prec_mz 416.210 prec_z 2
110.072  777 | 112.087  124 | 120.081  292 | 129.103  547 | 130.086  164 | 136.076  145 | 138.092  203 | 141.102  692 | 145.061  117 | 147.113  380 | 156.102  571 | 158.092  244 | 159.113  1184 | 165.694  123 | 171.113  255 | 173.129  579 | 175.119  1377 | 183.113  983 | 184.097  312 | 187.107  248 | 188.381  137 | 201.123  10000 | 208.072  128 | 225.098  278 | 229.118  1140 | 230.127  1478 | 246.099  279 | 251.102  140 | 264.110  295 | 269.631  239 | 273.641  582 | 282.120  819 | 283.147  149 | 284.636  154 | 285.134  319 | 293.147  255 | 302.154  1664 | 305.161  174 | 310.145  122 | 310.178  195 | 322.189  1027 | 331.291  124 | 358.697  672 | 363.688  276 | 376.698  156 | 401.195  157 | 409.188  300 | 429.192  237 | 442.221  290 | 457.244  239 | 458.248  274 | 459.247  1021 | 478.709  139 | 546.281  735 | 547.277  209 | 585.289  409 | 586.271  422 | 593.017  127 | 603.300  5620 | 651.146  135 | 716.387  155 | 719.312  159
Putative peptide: DLGSHFR
Confidence in the match: 99%
Mods: none | Explained intensity: 71% | Bond coverage: 6 of 6 | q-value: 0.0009 | Protein: Heparin cofactor 2 (LOC106580206, A0A1S3NM66) | Taxon: Salmo salar | Order not fixed by the main ion series: none
Fragment assignments:
  110.072 immonium H
  112.087 immonium R-NH3
  120.081 immonium F
  145.061 internal GS
  158.092 y1-NH3
  171.113 internal LG
  175.119 y1
  201.123 a2
  225.098 internal SH
  229.118 b2
  264.110 internal GSH-H2O
  273.641 y4++
  282.120 internal GSH
  285.134 internal HF
  293.147 y5-H2O++
  302.154 y5++
  305.161 y2-NH3
  322.189 y2
  358.697 y6++
  442.221 y3-NH3
  459.247 y3
  546.281 y4
  585.289 y5-H2O
  586.271 y5-NH3
  603.300 y5
  716.387 y6

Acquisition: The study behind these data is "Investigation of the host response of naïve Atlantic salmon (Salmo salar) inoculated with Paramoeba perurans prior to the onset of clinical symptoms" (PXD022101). Origin (species): Salmo salar. The protease here was trypsin. Instrument: Q Exactive, HCD.